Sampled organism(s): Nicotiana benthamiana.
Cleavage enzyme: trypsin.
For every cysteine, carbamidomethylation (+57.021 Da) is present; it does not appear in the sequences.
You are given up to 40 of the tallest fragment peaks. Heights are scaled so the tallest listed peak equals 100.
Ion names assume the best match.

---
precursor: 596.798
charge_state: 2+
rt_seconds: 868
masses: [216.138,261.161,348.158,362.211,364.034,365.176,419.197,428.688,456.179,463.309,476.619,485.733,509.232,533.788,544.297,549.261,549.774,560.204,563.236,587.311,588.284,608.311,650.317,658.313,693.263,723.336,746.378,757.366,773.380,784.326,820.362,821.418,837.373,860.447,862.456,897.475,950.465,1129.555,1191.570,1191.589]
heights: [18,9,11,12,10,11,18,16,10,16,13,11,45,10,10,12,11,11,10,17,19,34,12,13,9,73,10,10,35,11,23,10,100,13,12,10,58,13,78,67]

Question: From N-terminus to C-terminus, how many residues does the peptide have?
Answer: Length: 10 residues.

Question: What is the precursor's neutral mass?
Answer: A neutral mass of 1191.581 Da follows from (m/z − 1.00728) × 2.

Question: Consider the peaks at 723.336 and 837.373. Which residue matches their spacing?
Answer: Measured gap 114.037 versus residue mass 114.043: a match to asparagine (N).

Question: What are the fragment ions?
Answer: VM[Oxidation]T internal = 348.158, y7 2+ = 419.197, y4 = 509.232, precursor-NH3 2+ = 588.284, y5 = 608.311, y6 = 723.336, y7-CH4SO = 773.380, y7-NH3 = 820.362, y7 = 837.373, y8 = 950.465

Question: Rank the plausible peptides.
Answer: ELLNDVM[Oxidation]TNK (prob. 0.99)

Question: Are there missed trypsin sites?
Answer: No.